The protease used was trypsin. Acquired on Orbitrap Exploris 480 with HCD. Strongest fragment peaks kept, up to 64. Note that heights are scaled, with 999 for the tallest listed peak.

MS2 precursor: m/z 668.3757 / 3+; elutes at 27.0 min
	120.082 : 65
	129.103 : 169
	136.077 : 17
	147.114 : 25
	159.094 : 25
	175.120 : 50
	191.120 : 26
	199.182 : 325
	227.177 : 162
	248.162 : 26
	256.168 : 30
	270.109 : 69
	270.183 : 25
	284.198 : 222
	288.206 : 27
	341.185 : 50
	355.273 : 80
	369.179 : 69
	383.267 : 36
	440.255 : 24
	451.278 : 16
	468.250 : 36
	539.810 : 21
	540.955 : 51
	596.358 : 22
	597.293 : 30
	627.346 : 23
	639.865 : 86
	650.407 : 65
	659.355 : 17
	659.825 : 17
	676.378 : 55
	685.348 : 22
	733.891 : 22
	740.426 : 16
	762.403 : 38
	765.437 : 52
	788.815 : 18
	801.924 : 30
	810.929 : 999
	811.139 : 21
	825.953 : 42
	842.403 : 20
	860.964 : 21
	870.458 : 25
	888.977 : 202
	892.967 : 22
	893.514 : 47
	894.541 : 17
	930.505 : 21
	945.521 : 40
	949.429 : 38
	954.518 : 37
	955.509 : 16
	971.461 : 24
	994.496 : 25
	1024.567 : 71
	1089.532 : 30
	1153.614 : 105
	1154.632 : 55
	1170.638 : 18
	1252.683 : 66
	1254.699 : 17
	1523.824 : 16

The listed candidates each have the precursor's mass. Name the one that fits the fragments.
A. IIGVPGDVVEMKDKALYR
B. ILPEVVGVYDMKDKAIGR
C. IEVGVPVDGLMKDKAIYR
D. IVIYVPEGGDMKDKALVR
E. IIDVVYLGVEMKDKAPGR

IIGVPGDVVEMKDKALYR (A). Match counts for b and y ions: 16 for A, 4 for B, 6 for C, 2 for D and 4 for E.

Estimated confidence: confident
Peaks accounted for: 136.08 -> imm(Y), 175.12 -> y1, 199.18 -> a2, 227.18 -> b2, 270.11 -> PGD internal, 270.18 -> IGV internal, 284.20 -> b3, 355.27 -> a4, 369.18 -> VPGD internal, 383.27 -> b4, 468.25 -> PGDVV internal, 597.29 -> PGDVVE internal, 650.41 -> y5, 676.38 -> y11++, 733.89 -> y12++, 762.40 -> y13++, 765.44 -> y6, 801.92 -> y14-H2O++, 810.93 -> y14++, 888.98 -> y16++, 893.51 -> y7, 945.52 -> y17++, 1024.57 -> y8, 1153.61 -> y9, 1252.68 -> y10